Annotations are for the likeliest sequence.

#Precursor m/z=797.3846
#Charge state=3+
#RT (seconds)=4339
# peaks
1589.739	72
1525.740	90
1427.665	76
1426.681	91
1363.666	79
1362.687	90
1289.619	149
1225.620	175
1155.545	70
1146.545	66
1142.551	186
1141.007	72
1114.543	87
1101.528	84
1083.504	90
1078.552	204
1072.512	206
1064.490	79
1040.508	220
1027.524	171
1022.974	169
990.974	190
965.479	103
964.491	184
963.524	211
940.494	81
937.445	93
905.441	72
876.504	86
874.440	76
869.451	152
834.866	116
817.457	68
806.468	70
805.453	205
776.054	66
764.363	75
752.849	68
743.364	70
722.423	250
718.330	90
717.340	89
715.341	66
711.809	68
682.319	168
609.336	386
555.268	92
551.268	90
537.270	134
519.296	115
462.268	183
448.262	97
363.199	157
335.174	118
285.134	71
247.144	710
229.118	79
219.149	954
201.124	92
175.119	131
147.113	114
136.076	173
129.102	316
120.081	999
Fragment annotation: {"y1 +R": 175.119, "y3 +TS": 363.199, "y4 +V": 462.268, "y5 +F": 609.336, "y6 +L": 722.423, "y7 +M[Oxidation]": 869.451, "y8 +A": 940.494, "y9 +S": 1027.524, "y10 +D": 1142.551, "y11 +F": 1289.619, "y12 +H": 1426.681, "y13 +Y": 1589.739, "y15 2+ +HF": 937.445, "y17 2+ +GN": 1022.974, "y18 2+ +V": 1072.512, "y18 3+": 715.341, "y19 3+ +F": 764.363, "b2 +VF": 247.144, "b9": 1101.528, "b9 2+": 551.268, "b11 2+ +FD": 682.319, "b14 2+ +SAM[Oxidation]": 834.866, "y7-CH4SO": 805.453, "y9-CH4SO": 963.524, "y10-CH4SO": 1078.552, "y11-CH4SO": 1225.620, "y12-CH4SO": 1362.687, "y13-CH4SO": 1525.740, "y15-CH4SO 2+": 905.441, "y17-CH4SO 2+": 990.974, "y18-CH4SO 2+": 1040.508, "a2": 219.149, "precursor-CH4SO 3+": 776.054, "internal VT": 201.124, "internal HF": 285.134, "F immonium": 120.081, "Y immonium": 136.076}
Top candidate: VFVGNHFYHFDSAM[Oxidation]LFVTSR (prob. 99%)
Modifications: oxidation on M14; Chemical formula: C112H156N28O29S; Precursor mass error: +0.3 ppm; Intensity explained: 74%; Bond coverage: 16 of 19; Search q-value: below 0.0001; Neutral mass: 2389.132 Da

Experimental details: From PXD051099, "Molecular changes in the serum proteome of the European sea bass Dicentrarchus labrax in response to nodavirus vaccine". Origin (species): Dicentrarchus labrax. Sample details: material: blood serum. Cleaved with trypsin. Data were collected on Orbitrap Exploris 480.